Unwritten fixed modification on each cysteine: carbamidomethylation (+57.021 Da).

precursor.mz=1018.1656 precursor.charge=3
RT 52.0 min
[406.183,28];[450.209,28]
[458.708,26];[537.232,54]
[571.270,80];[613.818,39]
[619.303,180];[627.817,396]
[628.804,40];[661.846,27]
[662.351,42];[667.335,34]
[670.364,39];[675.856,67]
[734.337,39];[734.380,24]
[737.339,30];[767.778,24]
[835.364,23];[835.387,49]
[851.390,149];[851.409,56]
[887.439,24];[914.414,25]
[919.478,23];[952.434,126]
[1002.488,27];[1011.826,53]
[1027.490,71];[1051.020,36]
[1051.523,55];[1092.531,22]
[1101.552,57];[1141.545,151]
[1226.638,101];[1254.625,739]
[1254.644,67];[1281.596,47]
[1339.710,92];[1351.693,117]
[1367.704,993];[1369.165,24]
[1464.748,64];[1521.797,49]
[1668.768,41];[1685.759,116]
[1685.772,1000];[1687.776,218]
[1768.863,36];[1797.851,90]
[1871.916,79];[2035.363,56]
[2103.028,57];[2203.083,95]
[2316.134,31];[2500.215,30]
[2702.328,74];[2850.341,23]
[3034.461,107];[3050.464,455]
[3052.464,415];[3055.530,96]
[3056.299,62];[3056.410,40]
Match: GFHINSSGNLNLIPGSYTEVTGGTVSMDGK
Posterior probability: 0.90
Modifications: none
Chemical formula: C131H206N36O46S
Monoisotopic mass: 3051.4608 Da
Precursor error: +4.7 ppm
Matched intensity: 66%
Cleavages seen: 14 of 29
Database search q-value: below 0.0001
Observed mass: 3051.475 Da
Ion assignments: 450.209 -> y4, 537.232 -> y5, 571.270 -> b11^2, 619.303 -> b12-17^2, 627.817 -> b12^2, 675.856 -> b13-17^2, 737.339 -> y7, 851.390 -> y9, 914.414 -> b9, 952.434 -> y10, 1027.490 -> b10, 1051.020 -> b20^2, 1051.523 -> y11, 1092.531 -> b21-18^2, 1101.552 -> b21^2, 1141.545 -> b11, 1254.625 -> b12, 1281.596 -> y13, 1339.710 -> a13, 1367.704 -> b13, 1464.748 -> b14, 1521.797 -> b15, 1668.768 -> y17-17, 1685.772 -> y17, 2316.134 -> b23, 3052.464 -> parent

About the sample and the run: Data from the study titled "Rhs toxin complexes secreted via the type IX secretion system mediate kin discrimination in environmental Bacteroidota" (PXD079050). Sample source (organism): Chryseobacterium nematophagum. Conditions of this sample: material: culture supernatant (secreted proteins); genotype: wild type; time: overnight culture; extract: TCA precipitation. Enzyme: trypsin. The instrument was timsTOF HT.